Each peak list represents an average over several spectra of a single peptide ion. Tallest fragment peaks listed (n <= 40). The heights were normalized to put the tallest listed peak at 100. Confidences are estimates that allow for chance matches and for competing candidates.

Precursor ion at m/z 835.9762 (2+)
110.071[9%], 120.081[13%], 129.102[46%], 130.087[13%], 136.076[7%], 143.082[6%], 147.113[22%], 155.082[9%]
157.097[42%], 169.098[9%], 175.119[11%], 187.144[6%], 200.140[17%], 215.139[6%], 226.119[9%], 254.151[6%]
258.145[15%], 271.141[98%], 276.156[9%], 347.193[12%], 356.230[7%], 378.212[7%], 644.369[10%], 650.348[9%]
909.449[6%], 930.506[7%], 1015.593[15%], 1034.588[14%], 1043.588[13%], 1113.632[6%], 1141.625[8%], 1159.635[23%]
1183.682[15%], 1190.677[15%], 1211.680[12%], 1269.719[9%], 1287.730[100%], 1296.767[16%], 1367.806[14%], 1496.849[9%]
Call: GVNLPGVSIALPALAEK + a sodium ion in place of a proton (+21.982 Da) (site open) - highly likely
Protein's organism: Escherichia coli
Peaks accounted for: a2 (129.102); y1-NH3 (130.087); y1 (147.113); PG internal (155.082); b2 (157.097); PA internal (169.098); PGV internal (254.151); b3 (271.141); y13++ (644.369); y6 (650.348); y10 (1034.588); y12 (1190.677); y13-H2O (1269.719); y13 (1287.730); y15-H2O (1496.849)

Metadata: Source species: Escherichia coli. The data were collected using HCD fragmentation.